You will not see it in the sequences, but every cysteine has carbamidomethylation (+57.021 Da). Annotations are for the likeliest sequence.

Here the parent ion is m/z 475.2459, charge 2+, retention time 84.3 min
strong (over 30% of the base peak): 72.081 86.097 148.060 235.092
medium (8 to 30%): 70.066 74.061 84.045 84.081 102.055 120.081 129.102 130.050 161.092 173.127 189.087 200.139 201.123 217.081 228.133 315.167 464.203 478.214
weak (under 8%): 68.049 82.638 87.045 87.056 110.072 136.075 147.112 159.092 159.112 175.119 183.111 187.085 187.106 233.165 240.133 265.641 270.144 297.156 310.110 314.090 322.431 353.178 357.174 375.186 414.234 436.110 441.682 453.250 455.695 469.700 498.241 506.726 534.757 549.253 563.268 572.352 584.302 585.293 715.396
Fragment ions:
148.06 y1
235.09 y2
189.09 b2
375.19 b4
715.40 b7
130.05 y1-H2O
217.08 y2-H2O
270.14 b3-H2O
357.17 b4-H2O
584.30 b6-H2O
74.06 a1
161.09 a2
159.11 SV-CO internal
173.13 SL-CO internal
183.11 SL-H2O internal
187.11 SV internal
200.14 LN-CO internal
201.12 SL internal
228.13 LN internal
297.16 SLN-H2O internal
315.17 SLN internal
414.23 VSLN internal
72.08 imm(V)
84.05 imm(E-H2O)
86.10 imm(L/I)
87.06 imm(N)
102.06 imm(E)
Possible peptides:
* TSVSLNLSE (0.99)
PTMs: none | Elemental formula: C39H68N10O17 | Precursor error: +0.9 ppm | Explained intensity: 66% | Organism: Bacillus atrophaeus | Neutral mass: 948.477 Da

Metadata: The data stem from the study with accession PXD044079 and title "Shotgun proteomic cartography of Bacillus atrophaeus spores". The sample was obtained from Bacillus atrophaeus ATCC 9372. The sample: strain: ATCC 9372; material: spores; extract: SDS-PAGE single band, trypsin digest. Enzymatic digestion was performed using trypsin. Instrument = Q Exactive HF.